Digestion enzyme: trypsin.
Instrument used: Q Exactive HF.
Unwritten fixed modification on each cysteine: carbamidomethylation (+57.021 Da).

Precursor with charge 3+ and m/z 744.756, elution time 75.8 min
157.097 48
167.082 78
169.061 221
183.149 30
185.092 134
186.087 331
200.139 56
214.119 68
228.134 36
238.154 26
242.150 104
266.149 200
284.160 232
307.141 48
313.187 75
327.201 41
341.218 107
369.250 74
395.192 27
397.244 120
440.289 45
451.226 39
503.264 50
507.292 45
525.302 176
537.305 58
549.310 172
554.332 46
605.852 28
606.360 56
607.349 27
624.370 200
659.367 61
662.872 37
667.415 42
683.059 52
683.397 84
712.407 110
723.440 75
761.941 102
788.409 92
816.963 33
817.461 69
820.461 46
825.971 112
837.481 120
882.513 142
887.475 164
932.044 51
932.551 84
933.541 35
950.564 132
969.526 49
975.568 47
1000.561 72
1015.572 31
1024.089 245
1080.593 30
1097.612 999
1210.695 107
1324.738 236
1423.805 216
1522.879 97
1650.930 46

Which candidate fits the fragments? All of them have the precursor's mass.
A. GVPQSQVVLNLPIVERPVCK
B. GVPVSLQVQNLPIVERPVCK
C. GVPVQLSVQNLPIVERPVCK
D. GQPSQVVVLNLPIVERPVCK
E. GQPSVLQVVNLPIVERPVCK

The peptide is GQPSVLQVVNLPIVERPVCK (E).

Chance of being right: 99%
Ion assignments: 157.097 (int. PS-CO) | 167.082 (int. PS-H2O) | 169.061 (b2-NH3) | 185.092 (int. PS) | 186.087 (b2) | 200.139 (int. QV-CO) | 214.119 (int. VN) | 228.134 (int. QV) | 242.150 (int. LQ) | 266.149 (int. PSV-H2O) | 284.160 (int. PSV) | 307.141 (y2) | 313.187 (int. VVN) | 327.201 (int. QVV) | 341.218 (int. VLQ) | 397.244 (int. PSVL) | 440.289 (int. VLQV) | 451.226 (b5-H2O) | 503.264 (y4) | 525.302 (int. PSVLQ) | 549.310 (y9++) | 605.852 (y10++) | 624.370 (int. PSVLQV) | 659.367 (y5) | 662.872 (y11++) | 683.059 (y18+++) | 683.397 (y18+++ isotope) | 712.407 (y12++) | 761.941 (y13++) | 788.409 (y6) | 816.963 (y14-H2O++) | 817.461 (y14-NH3++) | 825.971 (y14++) | 882.513 (y15++) | 887.475 (y7) | 932.044 (y16++) | 932.551 (y16++ isotope) | 975.568 (y17++) | 1000.561 (y8) | 1015.572 (y18-NH3++) | 1024.089 (y18++) | 1080.593 (y9-NH3) | 1097.612 (y9) | 1210.695 (y10) | 1324.738 (y11) | 1423.805 (y12) | 1522.879 (y13) | 1650.930 (y14)